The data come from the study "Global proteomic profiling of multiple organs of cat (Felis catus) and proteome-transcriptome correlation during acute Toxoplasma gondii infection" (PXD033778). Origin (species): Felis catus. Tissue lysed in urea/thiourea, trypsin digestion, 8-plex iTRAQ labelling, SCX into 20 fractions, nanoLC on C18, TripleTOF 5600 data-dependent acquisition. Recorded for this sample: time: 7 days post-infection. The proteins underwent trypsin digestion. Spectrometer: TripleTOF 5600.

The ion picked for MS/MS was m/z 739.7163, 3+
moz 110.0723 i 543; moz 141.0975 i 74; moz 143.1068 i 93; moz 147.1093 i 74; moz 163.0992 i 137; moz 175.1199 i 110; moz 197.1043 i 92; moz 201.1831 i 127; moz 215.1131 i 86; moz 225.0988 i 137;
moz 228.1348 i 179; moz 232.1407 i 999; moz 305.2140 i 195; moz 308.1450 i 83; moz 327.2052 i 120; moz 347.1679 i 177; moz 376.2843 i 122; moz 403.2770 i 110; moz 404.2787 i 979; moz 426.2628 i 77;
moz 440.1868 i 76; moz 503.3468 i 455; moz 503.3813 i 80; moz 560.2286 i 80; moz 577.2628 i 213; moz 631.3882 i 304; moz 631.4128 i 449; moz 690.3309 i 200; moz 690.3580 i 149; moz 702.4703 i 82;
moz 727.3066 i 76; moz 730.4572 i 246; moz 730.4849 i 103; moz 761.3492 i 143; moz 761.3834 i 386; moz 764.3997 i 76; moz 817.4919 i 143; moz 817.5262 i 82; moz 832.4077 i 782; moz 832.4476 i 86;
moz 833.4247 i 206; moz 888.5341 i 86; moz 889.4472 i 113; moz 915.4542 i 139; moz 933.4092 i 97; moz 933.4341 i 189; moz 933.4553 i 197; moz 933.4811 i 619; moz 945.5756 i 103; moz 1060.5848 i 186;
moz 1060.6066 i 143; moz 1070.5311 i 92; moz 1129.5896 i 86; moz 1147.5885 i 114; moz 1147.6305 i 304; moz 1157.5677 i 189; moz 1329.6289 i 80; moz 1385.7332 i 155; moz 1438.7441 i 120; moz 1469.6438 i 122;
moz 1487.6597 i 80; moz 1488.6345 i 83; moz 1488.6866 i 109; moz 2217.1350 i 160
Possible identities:
1) (itraq8)-VVQVSAGDSHTAALTEDGR [high, 99%]
Modifications: an iTRAQ 8-plex tag on the N-terminus
Elemental formula: C85[13C]7H153N28[15N]O34
Calculated monoisotopic mass: 2216.1340 Da
Explained intensity: 68%
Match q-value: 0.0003
Source protein: RCC1-like domain-containing protein (RCC1, A0ABI7ZWZ1)
Protein positions: 158-176
Precursor neutral mass: 2216.127 Da
Order taken from the database: S5-A6, T15-E16
Fragment ions:
* 110.0723 = imm. H
* 175.1199 = y1
* 197.1043 = int(SH-CO)
* 215.1131 = y2-NH3
* 225.0988 = int(SH)
* 228.1348 = int(VQ)
* 232.1407 = y2
* 305.2140 = whole tag
* 327.2052 = int(VQV)
* 347.1679 = y3
* 376.2843 = a1
* 404.2787 = b1
* 503.3468 = b2
* 560.2286 = y5-NH3
* 577.2628 = y5
* 631.4128 = b3
* 690.3309 = y6
* 730.4849 = b4
* 761.3834 = y7
* 764.3997 = b13^2
* 832.4077 = y8
* 888.5341 = b6
* 915.4542 = y9-H2O
* 933.4553 = y9
* 945.5756 = b7
* 1060.5848 = b8
* 1070.5311 = y10
* 1147.6305 = b9
* 1157.5677 = y11
* 1329.6289 = y13
* 1385.7332 = b11
* 1438.7441 = b12-H2O
* 1469.6438 = y15-H2O
* 1487.6597 = y15
* 2217.1350 = precursor